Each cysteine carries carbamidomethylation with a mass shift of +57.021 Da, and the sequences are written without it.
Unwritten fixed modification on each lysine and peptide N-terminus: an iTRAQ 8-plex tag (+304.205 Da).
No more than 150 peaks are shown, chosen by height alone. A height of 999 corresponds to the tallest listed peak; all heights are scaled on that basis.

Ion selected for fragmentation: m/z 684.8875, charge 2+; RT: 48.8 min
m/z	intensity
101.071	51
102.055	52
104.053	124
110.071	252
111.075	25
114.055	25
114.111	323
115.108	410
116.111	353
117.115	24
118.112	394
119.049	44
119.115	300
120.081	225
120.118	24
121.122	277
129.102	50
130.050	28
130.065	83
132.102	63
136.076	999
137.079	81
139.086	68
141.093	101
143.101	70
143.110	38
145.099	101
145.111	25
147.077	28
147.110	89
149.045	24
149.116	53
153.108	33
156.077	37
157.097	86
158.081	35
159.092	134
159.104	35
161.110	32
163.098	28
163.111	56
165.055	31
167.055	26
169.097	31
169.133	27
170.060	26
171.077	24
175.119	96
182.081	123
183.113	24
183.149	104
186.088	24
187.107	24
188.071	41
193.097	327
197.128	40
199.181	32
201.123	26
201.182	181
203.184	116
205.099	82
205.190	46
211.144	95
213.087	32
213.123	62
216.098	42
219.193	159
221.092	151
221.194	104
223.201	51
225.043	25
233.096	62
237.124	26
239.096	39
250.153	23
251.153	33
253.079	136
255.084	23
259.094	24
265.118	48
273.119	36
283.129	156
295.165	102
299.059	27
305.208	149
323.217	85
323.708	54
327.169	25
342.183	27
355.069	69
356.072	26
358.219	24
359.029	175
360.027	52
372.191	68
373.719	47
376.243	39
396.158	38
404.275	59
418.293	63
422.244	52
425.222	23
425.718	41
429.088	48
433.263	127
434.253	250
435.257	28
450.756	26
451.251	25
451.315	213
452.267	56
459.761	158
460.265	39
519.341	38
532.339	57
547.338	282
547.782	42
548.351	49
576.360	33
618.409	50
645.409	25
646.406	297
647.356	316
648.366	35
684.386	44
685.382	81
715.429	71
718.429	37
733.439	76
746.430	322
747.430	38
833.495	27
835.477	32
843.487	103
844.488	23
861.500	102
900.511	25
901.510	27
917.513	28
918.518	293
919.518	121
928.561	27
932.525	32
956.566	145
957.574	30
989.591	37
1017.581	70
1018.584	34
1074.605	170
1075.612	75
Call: ELVSQGVGYL
Confidence: confident
Mods: only the fixed ones
Calculated monoisotopic mass: 1367.7603 Da
Explained intensity: 42%
Cleavages seen: 9 of 9
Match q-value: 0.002
Protein: Uncharacterized protein (C7M84_004151, A0A423TL94)
Neutral mass: 1367.760 Da
Order taken from the database: none
Peak assignments: 101.071 = Imm-Q, 102.055 = Imm-E, 114.111 = tag reporter, 115.108 = tag reporter, 116.111 = tag reporter, 117.115 = tag reporter, 118.112 = tag reporter, 119.115 = tag reporter, 120.118 = tag reporter, 121.122 = tag reporter, 132.102 = y1, 136.076 = Imm-Y, 137.079 = Imm-Y iso1, 273.119 = internal-SQG, 295.165 = y2, 434.253 = b1, 435.257 = b1 iso1, 451.251 = y4, 519.341 = a2, 547.338 = b2, 618.409 = a3, 646.406 = b3, 715.429 = b4-H2O, 733.439 = b4, 843.487 = b5-H2O, 844.488 = b5-H2O iso1, 861.500 = b5, 900.511 = b6-H2O, 901.510 = b6-H2O iso1, 917.513 = y9-H2O, 918.518 = b6, 919.518 = b6 iso1, 989.591 = a7, 1017.581 = b7, 1018.584 = b7 iso1, 1074.605 = b8, 1075.612 = b8 iso1

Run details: Sampled organism(s): Penaeus vannamei. Experimental condition: material: hepatopancreas; treatment: white spot syndrome virus infection; time: 12 h post infection. Protease for the digest: trypsin. Spectrometer: Q Exactive HF.